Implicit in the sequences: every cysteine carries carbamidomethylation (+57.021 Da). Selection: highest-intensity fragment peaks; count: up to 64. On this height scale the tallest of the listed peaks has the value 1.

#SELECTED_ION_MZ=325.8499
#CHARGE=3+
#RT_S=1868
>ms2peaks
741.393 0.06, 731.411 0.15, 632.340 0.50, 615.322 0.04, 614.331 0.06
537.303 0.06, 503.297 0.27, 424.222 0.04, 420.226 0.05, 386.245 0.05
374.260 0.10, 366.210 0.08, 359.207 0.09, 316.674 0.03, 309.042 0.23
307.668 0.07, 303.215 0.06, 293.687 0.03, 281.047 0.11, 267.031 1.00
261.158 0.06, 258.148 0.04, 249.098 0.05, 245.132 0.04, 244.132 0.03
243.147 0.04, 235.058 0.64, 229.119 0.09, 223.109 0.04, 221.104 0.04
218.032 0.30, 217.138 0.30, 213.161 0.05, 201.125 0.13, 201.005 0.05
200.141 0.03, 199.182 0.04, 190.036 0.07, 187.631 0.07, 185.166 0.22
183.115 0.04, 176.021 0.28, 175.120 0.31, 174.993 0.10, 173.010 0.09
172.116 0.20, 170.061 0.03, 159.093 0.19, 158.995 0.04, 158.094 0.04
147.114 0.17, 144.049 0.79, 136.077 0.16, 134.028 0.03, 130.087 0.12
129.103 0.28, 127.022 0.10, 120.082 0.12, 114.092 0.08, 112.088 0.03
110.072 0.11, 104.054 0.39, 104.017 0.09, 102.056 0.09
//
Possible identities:
- MIVEEAKR: 99%
Molecular formula: C41H74N12O13S; Calculated monoisotopic mass: 974.5219 Da; Mass error: +6.1 ppm; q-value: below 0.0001; Precursor neutral mass: 974.528 Da; Stretches of unproven order: M1-I2
What each peak is:
| m/z | ion |
|---|---|
| 175.12 | y(1)+ +R |
| 303.22 | y(2)+ +K |
| 187.63 | y(3)++ +A |
| 503.30 | y(4)+ +E |
| 632.34 | y(5)+ +E |
| 316.67 | y(5)++ |
| 731.41 | y(6)+ +V |
| 366.21 | y(6)++ |
| 245.13 | b(2)+ +MI |
| 158.09 | y(1)-NH3+ |
| 243.15 | y(4)-H2O++ |
| 614.33 | y(5)-H2O+ |
| 307.67 | y(5)-H2O++ |
| 217.14 | a(2)+ |
| 102.06 | imm E |
| 104.05 | imm M |
| 112.09 | imm R-NH3 |

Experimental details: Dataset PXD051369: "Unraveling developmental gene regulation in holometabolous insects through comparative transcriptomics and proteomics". Organism: Bombyx mori. The sample: material: whole animal; time: egg, freshly laid (white); stage: egg. For digestion, trypsin was used. Spectra were acquired by HCD fragmentation; the instrument was Orbitrap Exploris 480.